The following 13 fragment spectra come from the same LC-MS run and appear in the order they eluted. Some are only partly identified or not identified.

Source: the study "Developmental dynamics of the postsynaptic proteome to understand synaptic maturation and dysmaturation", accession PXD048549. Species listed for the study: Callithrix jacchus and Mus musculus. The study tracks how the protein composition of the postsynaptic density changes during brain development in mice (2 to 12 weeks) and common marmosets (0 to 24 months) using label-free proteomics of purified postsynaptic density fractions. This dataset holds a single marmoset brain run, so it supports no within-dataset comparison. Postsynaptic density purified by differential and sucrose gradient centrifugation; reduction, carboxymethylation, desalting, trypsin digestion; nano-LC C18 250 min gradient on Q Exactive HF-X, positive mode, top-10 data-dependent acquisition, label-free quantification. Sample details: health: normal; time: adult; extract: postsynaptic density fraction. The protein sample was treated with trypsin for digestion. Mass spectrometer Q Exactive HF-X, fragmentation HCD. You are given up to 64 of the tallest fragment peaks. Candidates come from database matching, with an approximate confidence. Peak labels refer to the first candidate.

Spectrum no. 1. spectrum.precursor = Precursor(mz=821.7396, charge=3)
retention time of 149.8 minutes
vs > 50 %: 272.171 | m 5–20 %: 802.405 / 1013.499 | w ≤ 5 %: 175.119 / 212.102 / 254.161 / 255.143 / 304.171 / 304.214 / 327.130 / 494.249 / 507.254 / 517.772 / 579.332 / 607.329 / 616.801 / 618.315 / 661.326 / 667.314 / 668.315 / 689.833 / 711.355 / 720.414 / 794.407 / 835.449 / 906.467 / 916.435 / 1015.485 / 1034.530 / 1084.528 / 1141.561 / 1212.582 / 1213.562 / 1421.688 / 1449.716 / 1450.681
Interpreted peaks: 175.119 [y1], 212.102 [internal PN], 254.161 [y2-H2O], 255.143 [y2-NH3], 272.171 [y2], 304.171 [b5^2+], 494.249 [b4], 507.254 [y10^2+], 517.772 [b9^2+], 579.332 [a5], 607.329 [b5], 616.801 [b11-H2O^2+], 618.315 [y6], 661.326 [b12^2+], 689.833 [b13^2+], 720.414 [b6], 802.405 [y8], 835.449 [b7], 906.467 [b8], 916.435 [y9], 1013.499 [y10], 1034.530 [b9], 1084.528 [y11], 1141.561 [y12], 1212.582 [y13], 1449.716 [b14]
Ranked matches:
  REHAIIDAQSEAGAPNPSTSASPR via the M+1 peak | 99%
Elemental formula: C101H164N34O38 | Explained intensity: 92% | Bond coverage: 15 of 23 | Order not shown by the fragments: R1-A4, S10-E11, P17-S18, T19-S22

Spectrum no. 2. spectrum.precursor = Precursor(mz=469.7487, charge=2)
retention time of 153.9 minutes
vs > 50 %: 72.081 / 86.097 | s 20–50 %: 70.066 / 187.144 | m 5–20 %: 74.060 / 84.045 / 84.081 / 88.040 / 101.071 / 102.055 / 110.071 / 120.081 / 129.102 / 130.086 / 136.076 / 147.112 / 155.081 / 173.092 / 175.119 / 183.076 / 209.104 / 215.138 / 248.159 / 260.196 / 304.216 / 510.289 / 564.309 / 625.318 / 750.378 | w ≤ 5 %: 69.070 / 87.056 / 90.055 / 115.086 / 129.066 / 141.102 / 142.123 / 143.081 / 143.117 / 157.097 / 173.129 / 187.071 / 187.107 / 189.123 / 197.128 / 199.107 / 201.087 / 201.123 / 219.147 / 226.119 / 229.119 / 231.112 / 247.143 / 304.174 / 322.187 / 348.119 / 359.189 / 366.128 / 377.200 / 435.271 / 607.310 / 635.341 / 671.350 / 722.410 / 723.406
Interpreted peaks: 72.081 [immonium V], 84.045 [immonium E-H2O], 86.097 [immonium L/I], 88.040 [immonium D], 90.055 [y1], 102.055 [immonium E], 110.071 [immonium H], 173.092 [internal EA-CO], 183.076 [internal EA-H2O], 187.071 [internal AD], 189.123 [y2], 201.087 [internal EA], 209.104 [b2], 304.174 [b3-H2O], 322.187 [b3], 435.271 [b4], 564.309 [b5], 750.378 [b7]
Ranked matches:
  HALLEADVA | 85%
  something else | 15%
Elemental formula: C41H67N11O14 | Precursor mass error: -4.3 ppm | Explained intensity: 47% | Bond coverage: 6 of 8 | Termini: one end was not made by the enzyme | Order not shown by the fragments: H1-A2, A6-D7

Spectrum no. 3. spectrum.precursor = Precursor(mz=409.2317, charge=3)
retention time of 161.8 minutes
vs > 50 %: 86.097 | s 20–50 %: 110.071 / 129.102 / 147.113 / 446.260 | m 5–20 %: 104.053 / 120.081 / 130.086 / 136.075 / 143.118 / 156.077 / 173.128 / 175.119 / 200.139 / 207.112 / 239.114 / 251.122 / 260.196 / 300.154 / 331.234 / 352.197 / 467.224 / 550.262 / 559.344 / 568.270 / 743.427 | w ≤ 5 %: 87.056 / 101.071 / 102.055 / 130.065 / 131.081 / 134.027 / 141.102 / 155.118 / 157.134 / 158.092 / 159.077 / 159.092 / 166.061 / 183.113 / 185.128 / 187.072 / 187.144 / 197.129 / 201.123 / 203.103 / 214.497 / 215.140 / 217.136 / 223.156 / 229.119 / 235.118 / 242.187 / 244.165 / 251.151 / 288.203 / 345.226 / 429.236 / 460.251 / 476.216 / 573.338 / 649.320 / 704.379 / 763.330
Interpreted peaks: 86.097 [immonium L/I], 110.071 [immonium H], 129.102 [y1-H2O], 130.086 [y1-NH3], 147.113 [y1], 157.134 [internal AL-CO], 159.077 [internal N[+0.9840]A-CO], 173.128 [internal TV-CO], 183.113 [internal TV-H2O], 185.128 [internal AL], 187.072 [internal N[+0.9840]A], 201.123 [internal TV], 223.156 [internal HI-CO], 229.119 [internal ID], 239.114 [b2], 242.187 [y2-H2O], 251.151 [internal HI], 260.196 [y2], 300.154 [internal IN[+0.9840]A], 331.234 [y3], 352.197 [b3], 429.236 [y4-NH3], 446.260 [y4], 467.224 [b4], 550.262 [b5-H2O], 559.344 [y5], 568.270 [b5]
Ranked matches:
  THIDTVIN[+0.9840]ALK | 99%
Elemental formula: C54H92N14O18 | Precursor mass error: +1.5 ppm | Explained intensity: 65% | Bond coverage: 9 of 10 | Order not shown by the fragments: T1-H2

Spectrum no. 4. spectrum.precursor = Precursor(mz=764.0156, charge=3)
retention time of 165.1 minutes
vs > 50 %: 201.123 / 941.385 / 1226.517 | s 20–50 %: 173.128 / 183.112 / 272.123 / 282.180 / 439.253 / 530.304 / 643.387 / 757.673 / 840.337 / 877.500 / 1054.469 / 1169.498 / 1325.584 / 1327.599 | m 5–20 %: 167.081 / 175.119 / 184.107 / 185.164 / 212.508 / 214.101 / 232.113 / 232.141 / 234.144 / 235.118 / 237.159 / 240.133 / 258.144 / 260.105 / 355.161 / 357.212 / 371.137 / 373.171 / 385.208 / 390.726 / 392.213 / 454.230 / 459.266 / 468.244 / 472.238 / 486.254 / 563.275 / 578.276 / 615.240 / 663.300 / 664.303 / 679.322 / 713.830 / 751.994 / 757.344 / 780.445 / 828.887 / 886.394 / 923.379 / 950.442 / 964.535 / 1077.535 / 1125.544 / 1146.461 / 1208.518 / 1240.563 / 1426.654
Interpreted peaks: 175.119 [y1], 232.113 [a2], 232.141 [y2], 260.105 [b2], 355.161 [internal EKD-H2O], 371.137 [b3-H2O], 373.171 [internal EKD], 390.726 [y7^2+], 439.253 [y8^2+], 459.266 [y4], 530.304 [y5], 563.275 [y10^2+], 615.240 [b5-NH3], 643.387 [y6], 664.303 [y12^2+], 713.830 [y13^2+], 757.344 [parent-H2O^3+], 757.673 [parent-NH3^3+], 780.445 [y7], 828.887 [y15^2+], 877.500 [y8], 886.394 [y16^2+], 950.442 [y17^2+], 964.535 [y9], 1125.544 [y10], 1146.461 [b10-NH3], 1240.563 [y11], 1327.599 [y12], 1426.654 [y13]
Ranked matches:
  QMEKDETVSDC[+58.0055]SPHIANIGR via the M+2 peak | 99%
Elemental formula: C92H150N28O36S2 | Explained intensity: 35% | Bond coverage: 16 of 19 | Order not shown by the fragments: Q1-M2, E6-T7, N17-I18

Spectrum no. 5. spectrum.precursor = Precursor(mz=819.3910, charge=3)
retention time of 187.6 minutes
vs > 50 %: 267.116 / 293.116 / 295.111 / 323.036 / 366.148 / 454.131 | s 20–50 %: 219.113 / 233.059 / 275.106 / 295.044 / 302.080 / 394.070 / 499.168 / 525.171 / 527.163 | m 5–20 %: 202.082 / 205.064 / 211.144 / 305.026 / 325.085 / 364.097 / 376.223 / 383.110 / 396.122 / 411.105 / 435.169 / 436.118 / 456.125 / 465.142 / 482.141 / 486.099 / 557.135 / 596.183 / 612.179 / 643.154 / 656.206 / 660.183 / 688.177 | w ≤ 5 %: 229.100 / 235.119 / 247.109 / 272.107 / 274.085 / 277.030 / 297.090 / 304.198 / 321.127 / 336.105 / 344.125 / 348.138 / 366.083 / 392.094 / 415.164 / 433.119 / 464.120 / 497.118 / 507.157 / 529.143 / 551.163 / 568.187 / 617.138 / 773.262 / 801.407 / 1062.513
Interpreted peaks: 202.082 [b2], 1062.513 [y18^2+]
Ranked matches:
  SNMPHLSADIESAHIEREEYK | 35%
  something else | 65%

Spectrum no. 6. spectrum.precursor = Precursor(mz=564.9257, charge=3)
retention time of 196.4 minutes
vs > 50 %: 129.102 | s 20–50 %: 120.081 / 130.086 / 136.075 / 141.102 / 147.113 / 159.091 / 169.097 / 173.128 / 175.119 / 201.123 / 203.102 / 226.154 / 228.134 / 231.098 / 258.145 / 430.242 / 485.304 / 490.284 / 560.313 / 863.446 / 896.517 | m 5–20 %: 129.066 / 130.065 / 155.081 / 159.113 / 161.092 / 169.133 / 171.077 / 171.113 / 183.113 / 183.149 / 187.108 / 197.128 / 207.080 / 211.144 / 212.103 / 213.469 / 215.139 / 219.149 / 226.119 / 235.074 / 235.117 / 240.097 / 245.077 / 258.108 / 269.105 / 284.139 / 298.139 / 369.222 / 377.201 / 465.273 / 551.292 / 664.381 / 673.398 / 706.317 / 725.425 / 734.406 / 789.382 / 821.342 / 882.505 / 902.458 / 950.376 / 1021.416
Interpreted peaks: 129.102 [y1-H2O], 130.065 [y2-NH3^2+], 130.086 [y1-NH3], 147.113 [y1], 171.077 [b2-CH4SO], 207.080 [a2], 235.074 [b2], 258.108 [b3-CH4SO], 258.145 [y2-H2O], 377.201 [y3], 490.284 [y4], 734.406 [y6], 863.446 [y7]
Ranked matches:
  M[+15.9949]SSPC[+58.0055]HIEMILTEK | 85%
  something else | 15%
Elemental formula: C70H117N17O25S3 | Precursor mass error: -0.9 ppm | Explained intensity: 26% | Bond coverage: 6 of 13 | Termini: one end was not made by the enzyme | Order not shown by the fragments: M1-S2, S3-I7, M9-I10, T12-E13

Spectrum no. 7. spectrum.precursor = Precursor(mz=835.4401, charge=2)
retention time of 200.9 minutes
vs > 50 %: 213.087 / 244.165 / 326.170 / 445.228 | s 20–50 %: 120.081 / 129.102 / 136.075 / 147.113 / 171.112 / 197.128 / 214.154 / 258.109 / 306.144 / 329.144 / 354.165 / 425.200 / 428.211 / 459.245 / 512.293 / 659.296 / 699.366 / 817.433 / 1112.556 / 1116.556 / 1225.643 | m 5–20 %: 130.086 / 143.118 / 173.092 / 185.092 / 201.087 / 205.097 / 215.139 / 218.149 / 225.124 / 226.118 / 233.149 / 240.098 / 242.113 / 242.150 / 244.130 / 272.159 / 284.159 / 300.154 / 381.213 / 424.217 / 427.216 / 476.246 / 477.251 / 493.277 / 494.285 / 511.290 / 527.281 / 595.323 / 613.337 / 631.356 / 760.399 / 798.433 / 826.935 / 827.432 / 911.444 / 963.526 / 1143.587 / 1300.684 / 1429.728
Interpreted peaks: 143.118 [a2], 171.112 [b2], 215.139 [y2-H2O], 233.149 [y2], 272.159 [a3], 300.154 [b3], 326.170 [internal DIP], 329.144 [internal AEQ], 427.216 [y4-H2O], 428.211 [b4], 445.228 [y4], 527.281 [b5], 1112.556 [b11], 1143.587 [y11], 1225.643 [b12]
Ranked matches:
  VAEQVGIDKGDIPDLT | 85%
  something else | 15%
Elemental formula: C72H120N18O27 | Precursor mass error: +5.2 ppm | Explained intensity: 28% | Bond coverage: 7 of 15 | Termini: one end was not made by the enzyme | Order not shown by the fragments: V1-A2, G6-D11, P13-D14, L15-T16

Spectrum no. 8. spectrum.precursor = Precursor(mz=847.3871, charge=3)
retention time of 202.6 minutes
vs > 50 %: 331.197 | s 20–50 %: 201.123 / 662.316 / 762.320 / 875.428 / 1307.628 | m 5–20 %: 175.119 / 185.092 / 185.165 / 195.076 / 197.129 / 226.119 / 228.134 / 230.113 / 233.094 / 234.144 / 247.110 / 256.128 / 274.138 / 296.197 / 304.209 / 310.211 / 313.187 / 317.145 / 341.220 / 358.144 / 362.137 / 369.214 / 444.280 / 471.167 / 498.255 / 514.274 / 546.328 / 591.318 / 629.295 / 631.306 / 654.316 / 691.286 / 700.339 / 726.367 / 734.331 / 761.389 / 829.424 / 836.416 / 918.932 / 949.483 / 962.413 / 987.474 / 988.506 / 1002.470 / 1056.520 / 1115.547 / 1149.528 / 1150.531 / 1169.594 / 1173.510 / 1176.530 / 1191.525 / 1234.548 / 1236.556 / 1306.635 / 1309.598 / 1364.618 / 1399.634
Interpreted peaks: 201.123 [b2], 228.134 [internal LGG], 234.144 [y2], 313.187 [y3-H2O], 331.197 [y3], 362.137 [b3], 444.280 [y4], 662.316 [y6], 761.389 [y7], 875.428 [y8], 962.413 [b8], 988.506 [y9], 1149.528 [y10], 1150.531 [y10 iso1], 1364.618 [y13]
Ranked matches:
  TVC[+58.0055]VEKN[+0.9840]ETLGGTC[+58.0055]LNVGC[+58.0055]IPSK | 80%
  something else | 20%

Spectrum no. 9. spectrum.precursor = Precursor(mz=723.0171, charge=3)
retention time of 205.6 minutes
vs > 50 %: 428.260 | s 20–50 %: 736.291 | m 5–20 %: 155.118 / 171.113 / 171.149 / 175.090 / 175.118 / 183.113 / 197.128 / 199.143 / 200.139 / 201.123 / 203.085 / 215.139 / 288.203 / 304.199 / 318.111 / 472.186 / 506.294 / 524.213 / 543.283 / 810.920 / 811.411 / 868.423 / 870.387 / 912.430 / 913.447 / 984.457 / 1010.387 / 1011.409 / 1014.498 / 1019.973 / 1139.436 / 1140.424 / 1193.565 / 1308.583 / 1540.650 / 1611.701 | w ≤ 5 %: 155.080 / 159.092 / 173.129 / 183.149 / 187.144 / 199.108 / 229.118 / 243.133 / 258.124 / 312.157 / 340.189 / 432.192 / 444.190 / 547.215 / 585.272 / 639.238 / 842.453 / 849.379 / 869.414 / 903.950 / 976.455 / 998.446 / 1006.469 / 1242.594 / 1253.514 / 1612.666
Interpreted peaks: none made
Ranked matches: no reliable match

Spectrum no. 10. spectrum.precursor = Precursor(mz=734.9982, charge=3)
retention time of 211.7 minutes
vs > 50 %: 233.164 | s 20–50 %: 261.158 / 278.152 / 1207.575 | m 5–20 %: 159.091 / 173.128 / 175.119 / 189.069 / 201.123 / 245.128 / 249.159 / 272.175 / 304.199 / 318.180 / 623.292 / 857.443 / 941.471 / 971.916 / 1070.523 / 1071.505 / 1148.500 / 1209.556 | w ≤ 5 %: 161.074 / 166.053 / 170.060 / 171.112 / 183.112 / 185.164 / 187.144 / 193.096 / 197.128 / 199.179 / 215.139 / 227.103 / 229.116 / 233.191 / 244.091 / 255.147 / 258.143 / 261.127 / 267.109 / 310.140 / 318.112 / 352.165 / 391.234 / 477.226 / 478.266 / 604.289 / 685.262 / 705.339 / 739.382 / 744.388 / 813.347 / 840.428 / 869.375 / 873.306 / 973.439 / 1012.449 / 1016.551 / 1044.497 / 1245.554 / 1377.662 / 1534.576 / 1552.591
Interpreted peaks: 161.074 [internal GM-CO], 171.112 [internal LG], 173.128 [internal SI-CO], 183.112 [internal SI-H2O], 189.069 [internal GM], 201.123 [internal SI], 233.164 [a2], 245.128 [internal IM], 261.127 [y2-NH3], 261.158 [b2], 267.109 [internal HE], 278.152 [y2], 318.112 [internal GME], 318.180 [b3], 391.234 [y3], 478.266 [y4], 604.289 [y10^2+], 739.382 [y6], 840.428 [y7], 869.375 [y15-NH3^2+], 941.471 [y8], 971.916 [y17^2+], 1070.523 [y9], 1207.575 [y10], 1377.662 [y12]
Ranked matches:
  FLGMESC[+58.0055]GIHETTFNSIMK | 99%
Elemental formula: C95H147N23O31S3 | Precursor mass error: -3.1 ppm | Explained intensity: 60% | Bond coverage: 11 of 18 | Termini: one end was not made by the enzyme | Order not shown by the fragments: F1-L2, M4-C7, G8-I9, F14-N15, M18-K19

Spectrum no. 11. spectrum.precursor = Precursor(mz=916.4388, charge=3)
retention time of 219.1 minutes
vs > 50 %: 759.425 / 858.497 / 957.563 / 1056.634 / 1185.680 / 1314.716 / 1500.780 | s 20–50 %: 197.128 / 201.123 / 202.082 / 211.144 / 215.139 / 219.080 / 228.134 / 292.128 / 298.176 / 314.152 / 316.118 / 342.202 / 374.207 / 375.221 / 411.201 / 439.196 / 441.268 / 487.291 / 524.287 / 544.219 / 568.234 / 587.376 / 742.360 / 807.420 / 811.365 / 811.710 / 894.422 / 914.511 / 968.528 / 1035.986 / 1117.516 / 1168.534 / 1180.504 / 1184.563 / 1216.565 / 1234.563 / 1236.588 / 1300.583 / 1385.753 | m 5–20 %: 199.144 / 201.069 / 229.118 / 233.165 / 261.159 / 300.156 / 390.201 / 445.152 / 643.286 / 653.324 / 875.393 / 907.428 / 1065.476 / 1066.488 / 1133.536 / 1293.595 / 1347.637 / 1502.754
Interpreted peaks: 197.128 [b2-H2O], 215.139 [b2], 298.176 [b3-H2O], 894.422 [y8], 1035.986 [y19^2+], 1117.516 [y20^2+], 1184.563 [y22-CH4SO^2+], 1216.565 [y22^2+], 1236.588 [y12-CH4SO], 1300.583 [y12]
Ranked matches:
  LTTPTYGDLNHLVSATM[+15.9949]SGVTTC[+58.0055]LR with a sodium ion in place of a proton (+21.982 Da) (unlocalised) | 40%
  something else | 60%

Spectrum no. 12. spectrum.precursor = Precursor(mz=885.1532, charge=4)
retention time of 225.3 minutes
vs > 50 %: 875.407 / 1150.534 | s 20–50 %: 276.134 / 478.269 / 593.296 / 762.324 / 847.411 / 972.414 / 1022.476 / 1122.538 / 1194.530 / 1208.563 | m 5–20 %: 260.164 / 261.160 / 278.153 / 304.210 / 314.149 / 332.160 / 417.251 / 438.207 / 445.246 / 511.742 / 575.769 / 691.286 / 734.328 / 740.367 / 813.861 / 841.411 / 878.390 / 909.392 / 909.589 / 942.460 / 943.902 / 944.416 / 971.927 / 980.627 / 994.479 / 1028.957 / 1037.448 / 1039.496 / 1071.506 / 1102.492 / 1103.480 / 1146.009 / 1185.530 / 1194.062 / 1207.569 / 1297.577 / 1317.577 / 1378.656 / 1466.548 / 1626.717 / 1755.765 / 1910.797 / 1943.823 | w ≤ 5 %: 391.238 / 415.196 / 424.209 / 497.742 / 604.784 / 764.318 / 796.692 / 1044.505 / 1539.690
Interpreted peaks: 261.160 [internal LF], 276.134 [internal FQ], 278.153 [y2], 314.149 [internal PSF-H2O], 332.160 [internal PSF], 391.238 [y3], 438.207 [b7^2+], 445.246 [internal PSFL], 478.269 [y4], 511.742 [b8^2+], 575.769 [b9^2+], 593.296 [y5], 604.784 [y10^2+], 691.286 [b5], 734.328 [a6], 740.367 [y6], 762.324 [b6], 796.692 [y21^3+], 813.861 [y14^2+], 841.411 [y7], 847.411 [a7], 875.407 [b7], 878.390 [y15^2+], 942.460 [y8], 943.902 [y16^2+], 972.414 [y17^2+], 994.479 [a8], 1022.476 [b8], 1028.957 [y18^2+], 1071.506 [y9], 1102.492 [y19^2+], 1122.538 [a9], 1146.009 [y20^2+], 1150.534 [b9], 1185.530 [y21-H2O^2+], 1194.530 [y21^2+], 1208.563 [y10], 1378.656 [y12], 1539.690 [y13], 1626.717 [y14], 1755.765 [y15], 1943.823 [y17]
Ranked matches:
  FRC[+58.0055]PEALFQPSFLGMESC[+58.0055]GIHETTFN[+0.9840]SIMK | 99%
Elemental formula: C156H233N37O49S4 | Precursor mass error: +2.2 ppm | Explained intensity: 84% | Bond coverage: 23 of 29 | Order not shown by the fragments: F1-E5, G19-I20, M29-K30

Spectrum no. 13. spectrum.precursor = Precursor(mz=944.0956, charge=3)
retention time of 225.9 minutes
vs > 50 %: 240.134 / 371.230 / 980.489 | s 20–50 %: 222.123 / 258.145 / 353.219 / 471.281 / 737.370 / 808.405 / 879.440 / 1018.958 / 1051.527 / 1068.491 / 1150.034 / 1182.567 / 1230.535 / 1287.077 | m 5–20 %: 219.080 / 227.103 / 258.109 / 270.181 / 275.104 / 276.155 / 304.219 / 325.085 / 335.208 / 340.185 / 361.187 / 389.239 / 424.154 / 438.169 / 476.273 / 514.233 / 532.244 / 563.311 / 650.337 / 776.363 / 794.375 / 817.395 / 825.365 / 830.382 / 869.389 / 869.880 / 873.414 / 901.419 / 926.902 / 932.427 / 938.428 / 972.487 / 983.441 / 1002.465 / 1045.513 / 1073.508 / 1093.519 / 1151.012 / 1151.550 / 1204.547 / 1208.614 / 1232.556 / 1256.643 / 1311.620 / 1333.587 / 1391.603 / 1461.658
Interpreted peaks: 240.134 [b2-H2O], 258.109 [b4-NH3^2+], 258.145 [b2], 275.104 [internal LC[+58.0055]], 276.155 [y2], 325.085 [internal C[+58.0055]Y], 353.219 [b3-H2O], 371.230 [b3], 389.239 [y3], 424.154 [internal C[+58.0055]YV], 438.169 [internal LC[+58.0055]Y], 476.273 [y4], 514.233 [b4-H2O], 532.244 [b4], 563.311 [y5], 650.337 [y6], 737.370 [y7], 776.363 [b6-H2O], 794.375 [b6], 808.405 [y8], 869.389 [y16^2+], 879.440 [y9], 926.902 [y17^2+], 938.428 [parent-NH3^3+], 980.489 [y10], 983.441 [y18^2+], 1018.958 [y19^2+], 1051.527 [y11], 1068.491 [y20^2+], 1093.519 [b9], 1150.034 [y21^2+], 1182.567 [y12], 1230.535 [y22^2+], 1287.077 [y23^2+], 1333.587 [y13], 1461.658 [y14]
Ranked matches:
  EKLC[+58.0055]YVALDFEQEMATAASSSSLEK with a sodium ion in place of a proton (+21.982 Da) (unlocalised) | 90%